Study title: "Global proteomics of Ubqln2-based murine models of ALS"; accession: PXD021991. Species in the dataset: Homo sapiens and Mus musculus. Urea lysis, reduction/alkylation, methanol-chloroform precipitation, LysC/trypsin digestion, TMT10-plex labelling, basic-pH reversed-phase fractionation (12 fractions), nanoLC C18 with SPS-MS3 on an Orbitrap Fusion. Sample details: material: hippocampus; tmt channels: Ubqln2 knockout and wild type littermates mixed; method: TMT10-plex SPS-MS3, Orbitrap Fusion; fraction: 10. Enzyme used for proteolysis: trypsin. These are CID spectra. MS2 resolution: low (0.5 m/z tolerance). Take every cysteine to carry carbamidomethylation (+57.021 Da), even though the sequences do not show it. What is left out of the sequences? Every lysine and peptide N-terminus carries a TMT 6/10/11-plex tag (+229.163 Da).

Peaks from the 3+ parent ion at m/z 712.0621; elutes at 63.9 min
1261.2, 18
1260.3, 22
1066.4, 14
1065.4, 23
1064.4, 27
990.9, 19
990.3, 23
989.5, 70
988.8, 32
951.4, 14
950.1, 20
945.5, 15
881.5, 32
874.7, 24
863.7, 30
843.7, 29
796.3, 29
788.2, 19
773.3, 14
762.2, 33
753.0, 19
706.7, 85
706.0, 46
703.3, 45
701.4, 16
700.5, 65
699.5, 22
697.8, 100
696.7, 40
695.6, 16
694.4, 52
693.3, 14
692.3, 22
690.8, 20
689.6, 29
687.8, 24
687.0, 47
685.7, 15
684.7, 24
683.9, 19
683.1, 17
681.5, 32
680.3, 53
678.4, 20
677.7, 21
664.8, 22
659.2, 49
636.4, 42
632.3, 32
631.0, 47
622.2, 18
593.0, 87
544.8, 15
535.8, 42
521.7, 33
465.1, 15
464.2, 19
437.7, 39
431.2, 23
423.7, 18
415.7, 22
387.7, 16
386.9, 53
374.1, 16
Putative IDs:
  KGETPVNSTMSIGQAR [99%]
Formula: C84[13C]8H158N24[15N]2O29S | Calculated mass: 2133.1618 Da | Precursor error: +1.3 ppm | Explained intensity: 29% | Protein match: Guanine nucleotide-binding protein G(I)/G(S)/G(O) subunit gamma-3 (GNG3, P63215) | Taxon: Homo sapiens | Observed mass: 2133.164 Da | Residues whose order the peaks leave open: K1-E3, P5-V6, M10-S11, Q14-R16
Marked peaks:
593.0 → b7++
687.0 → b9++
631.0 → y6+ or y12++
706.0 → parent-H2O+++
636.4 → b8++
535.8 → b6++
437.7 → b4++
762.2 → y7+
881.5 → b13++
796.3 → b11++
1064.4 → y10+
431.2 → y4+
1260.3 → y12+
1261.2 → y12+ isotope
374.1 → y3+
773.3 → b3+